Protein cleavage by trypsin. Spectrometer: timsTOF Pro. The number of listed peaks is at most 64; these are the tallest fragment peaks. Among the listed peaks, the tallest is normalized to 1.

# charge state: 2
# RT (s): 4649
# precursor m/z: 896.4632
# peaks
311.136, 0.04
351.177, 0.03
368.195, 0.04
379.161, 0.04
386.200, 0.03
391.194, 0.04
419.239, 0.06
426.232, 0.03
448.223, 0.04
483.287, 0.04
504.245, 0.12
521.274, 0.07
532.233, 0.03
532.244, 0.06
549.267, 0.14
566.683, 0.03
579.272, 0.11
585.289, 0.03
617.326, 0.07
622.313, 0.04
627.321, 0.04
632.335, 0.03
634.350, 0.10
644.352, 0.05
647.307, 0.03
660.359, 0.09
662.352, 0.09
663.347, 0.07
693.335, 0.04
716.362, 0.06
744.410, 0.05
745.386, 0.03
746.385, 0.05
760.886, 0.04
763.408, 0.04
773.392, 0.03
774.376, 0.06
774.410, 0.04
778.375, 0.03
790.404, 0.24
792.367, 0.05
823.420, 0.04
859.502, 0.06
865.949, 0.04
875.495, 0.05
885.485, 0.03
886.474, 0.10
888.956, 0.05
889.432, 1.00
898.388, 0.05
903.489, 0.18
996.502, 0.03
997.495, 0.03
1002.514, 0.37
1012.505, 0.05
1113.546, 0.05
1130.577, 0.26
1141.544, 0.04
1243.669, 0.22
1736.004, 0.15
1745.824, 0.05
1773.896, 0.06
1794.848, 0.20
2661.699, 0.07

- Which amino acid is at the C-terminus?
  Residue: arginine (R).

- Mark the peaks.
  419.239 [y3] | 579.272 [y4] | 792.367 [y6] | 889.432 [y7] | 1002.514 [y8] | 1130.577 [y9] | 1243.669 [y10] | 760.886 [y12^2] | 386.200 [b4] | 549.267 [b5] | 662.352 [b6] | 790.404 [b7] | 903.489 [b8] | 1113.546 [y9-NH3] | 368.195 [b4-H2O] | 532.244 [b5-NH3] | 773.392 [b7-NH3] | 885.485 [b8-H2O] | 886.474 [b8-NH3] | 521.274 [a5] | 634.350 [a6] | 875.495 [a8] | 379.161 [internal-TNY] | 391.194 [internal-NYL]

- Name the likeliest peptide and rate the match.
    LGTNYLQLPVNC(+57.02)PFR (0.99)

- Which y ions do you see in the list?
  y3, y4, y6, y7, y8, y9, y10 and y12.

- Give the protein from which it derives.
  Catalase (LOC110486039, A0A8C7U2V0, Oncorhynchus mykiss), residues 354 to 368 (shared; other genes: 5).

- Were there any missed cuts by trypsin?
  None were missed.